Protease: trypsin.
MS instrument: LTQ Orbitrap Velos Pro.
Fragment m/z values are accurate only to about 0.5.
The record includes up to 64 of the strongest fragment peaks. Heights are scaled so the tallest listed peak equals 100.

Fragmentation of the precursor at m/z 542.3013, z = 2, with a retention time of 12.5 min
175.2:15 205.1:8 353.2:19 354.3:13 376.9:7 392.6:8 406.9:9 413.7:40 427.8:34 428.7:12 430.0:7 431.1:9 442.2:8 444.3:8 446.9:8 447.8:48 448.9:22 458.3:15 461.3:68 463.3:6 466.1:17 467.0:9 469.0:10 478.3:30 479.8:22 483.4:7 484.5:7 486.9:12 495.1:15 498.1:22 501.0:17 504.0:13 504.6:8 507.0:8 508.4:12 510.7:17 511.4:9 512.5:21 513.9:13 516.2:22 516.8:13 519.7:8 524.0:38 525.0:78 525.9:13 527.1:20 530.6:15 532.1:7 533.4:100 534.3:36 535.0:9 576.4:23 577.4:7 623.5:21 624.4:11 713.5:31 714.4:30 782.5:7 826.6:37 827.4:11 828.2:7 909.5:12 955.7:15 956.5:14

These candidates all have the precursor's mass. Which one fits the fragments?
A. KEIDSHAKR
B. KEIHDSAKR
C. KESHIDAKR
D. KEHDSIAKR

KEIHDSAKR (B). The number of matched b and y ions is 8 for A, 11 for B, 6 for C and 8 for D.

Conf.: very high
Ions assigned: [(175.2, "y(1)"), (413.7, "y(7)²⁺"), (461.3, "y(4)"), (478.3, "y(8)²⁺"), (508.4, "b(4)"), (533.4, "precursor-H2O²⁺"), (576.4, "y(5)"), (577.4, "y(5) 13C"), (623.5, "b(5)"), (624.4, "b(5) 13C"), (713.5, "y(6)"), (826.6, "y(7)"), (827.4, "y(7) 13C"), (909.5, "b(8)"), (955.7, "y(8)")]